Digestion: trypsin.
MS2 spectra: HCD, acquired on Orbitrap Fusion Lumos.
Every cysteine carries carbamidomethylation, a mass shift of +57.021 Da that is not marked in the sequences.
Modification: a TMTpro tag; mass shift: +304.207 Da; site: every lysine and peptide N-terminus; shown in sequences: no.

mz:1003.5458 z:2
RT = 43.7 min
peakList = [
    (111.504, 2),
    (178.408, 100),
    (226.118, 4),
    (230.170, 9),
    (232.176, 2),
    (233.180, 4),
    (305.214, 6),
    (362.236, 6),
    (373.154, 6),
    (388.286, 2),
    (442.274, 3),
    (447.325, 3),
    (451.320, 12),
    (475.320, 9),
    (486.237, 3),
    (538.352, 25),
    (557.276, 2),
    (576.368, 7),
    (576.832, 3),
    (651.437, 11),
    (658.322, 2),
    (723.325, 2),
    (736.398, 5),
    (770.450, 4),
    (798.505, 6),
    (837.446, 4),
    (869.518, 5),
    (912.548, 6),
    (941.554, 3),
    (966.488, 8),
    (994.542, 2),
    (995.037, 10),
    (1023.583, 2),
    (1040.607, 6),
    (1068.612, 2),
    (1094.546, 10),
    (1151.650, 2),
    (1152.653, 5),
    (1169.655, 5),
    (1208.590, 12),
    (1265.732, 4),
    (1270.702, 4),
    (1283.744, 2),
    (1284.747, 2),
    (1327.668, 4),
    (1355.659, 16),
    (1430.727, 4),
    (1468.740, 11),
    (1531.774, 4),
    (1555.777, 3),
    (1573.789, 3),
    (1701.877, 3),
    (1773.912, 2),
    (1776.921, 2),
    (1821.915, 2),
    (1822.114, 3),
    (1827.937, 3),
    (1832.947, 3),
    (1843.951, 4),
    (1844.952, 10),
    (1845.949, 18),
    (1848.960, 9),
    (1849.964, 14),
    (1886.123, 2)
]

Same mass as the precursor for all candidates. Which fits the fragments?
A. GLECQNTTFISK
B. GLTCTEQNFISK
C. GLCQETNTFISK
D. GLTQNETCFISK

Option B: GLTCTEQNFISK. b and y ions matched in the spectrum: 11 for A, 21 for B, 11 for C and 13 for D.

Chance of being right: 0.99
Peak labels: 305.214 (tag ion), 362.236 (b(1)), 447.325 (a(2)), 451.320 (y(1)), 475.320 (b(2)), 538.352 (y(2)), 576.368 (b(3)), 651.437 (y(3)), 736.398 (b(4)), 798.505 (y(4)), 837.446 (b(5)), 912.548 (y(5)), 966.488 (b(6)), 994.542 (precursor-H2O++), 995.037 (precursor-NH3++), 1023.583 (y(6)-NH3), 1040.607 (y(6)), 1094.546 (b(7)), 1169.655 (y(7)), 1208.590 (b(8)), 1270.702 (y(8)), 1327.668 (a(9)), 1355.659 (b(9)), 1430.727 (y(9)), 1468.740 (b(10)), 1531.774 (y(10)), 1555.777 (b(11))